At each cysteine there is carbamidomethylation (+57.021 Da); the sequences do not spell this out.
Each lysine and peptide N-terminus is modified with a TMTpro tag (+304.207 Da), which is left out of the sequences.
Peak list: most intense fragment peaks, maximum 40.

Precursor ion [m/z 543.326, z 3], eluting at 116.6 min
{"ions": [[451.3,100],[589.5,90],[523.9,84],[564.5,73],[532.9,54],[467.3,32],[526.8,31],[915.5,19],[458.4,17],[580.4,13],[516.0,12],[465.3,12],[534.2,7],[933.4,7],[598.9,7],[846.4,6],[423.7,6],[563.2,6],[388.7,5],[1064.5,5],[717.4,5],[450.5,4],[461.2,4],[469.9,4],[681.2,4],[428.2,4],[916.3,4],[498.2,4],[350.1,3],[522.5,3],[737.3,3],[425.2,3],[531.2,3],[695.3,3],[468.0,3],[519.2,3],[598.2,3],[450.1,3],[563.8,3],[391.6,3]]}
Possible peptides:
- ADLIESMLK (prob. 0.99)
Modified residues: only the fixed ones
Formula: C60[13C]14H128N12[15N]4O21S
Monoisotopic mass: 1626.9512 Da
Intensity explained: 79%
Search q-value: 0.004
Species: Mus musculus
Measured neutral mass: 1626.956 Da
Peptide ends: one end was not made by the enzyme
Residues whose order the peaks leave open: A1-I4
Peak labels: 451.3: y1; 589.5: b8²⁺; 523.9: b7-H2O²⁺; 564.5: y2; 532.9: b7²⁺; 467.3: b6²⁺; 915.5: b6-H2O; 458.4: b6-H2O²⁺; 580.4: b8-H2O²⁺; 933.4: b6; 846.4: b5; 423.7: b5²⁺; 1064.5: b7; 717.4: b4; 916.3: b6-H2O 13C; 695.3: y3

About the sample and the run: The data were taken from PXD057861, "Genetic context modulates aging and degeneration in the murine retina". The specimen is from Mus musculus. Recorded for this sample: material: retina; mixed conditions: nine mouse strains at 4, 12 and 18 months, both sexes, plus pooled carrier channel. Cleavage enzyme: trypsin. The mass spectrometer used was Orbitrap Eclipse, with CID as the fragmentation method. The fragment scans are low resolution (about ±0.5 m/z).